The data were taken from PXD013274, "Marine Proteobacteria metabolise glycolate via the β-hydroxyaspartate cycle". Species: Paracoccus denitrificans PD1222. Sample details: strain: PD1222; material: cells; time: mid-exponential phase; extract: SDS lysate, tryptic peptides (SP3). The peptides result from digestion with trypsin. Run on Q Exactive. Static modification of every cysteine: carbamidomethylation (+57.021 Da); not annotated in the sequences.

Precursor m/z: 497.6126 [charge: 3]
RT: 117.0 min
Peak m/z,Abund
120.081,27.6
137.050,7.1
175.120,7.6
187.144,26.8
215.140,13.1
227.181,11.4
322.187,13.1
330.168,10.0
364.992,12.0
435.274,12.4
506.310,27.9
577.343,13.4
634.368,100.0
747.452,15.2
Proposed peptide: ITDLEATLGAALFR (99%)
Molecular formula: C67H111N17O21; Intensity explained: 90%; Protein: Transcriptional regulator, LysR family (Pden_0327, A1AYU7); Location: 38-51; Species: Paracoccus denitrificans; Measured neutral mass: 1489.816 Da; Residues whose order the peaks leave open: I1-T2, L4-T7
Peaks accounted for: 634.37 = y(6), 506.31 = y(4), 120.08 = Imm-F, 187.14 = a(2), 747.45 = y(7), 577.34 = y(5), 322.19 = y(2), 215.14 = b(2), 435.27 = y(3), 330.17 = b(3), 175.12 = y(1)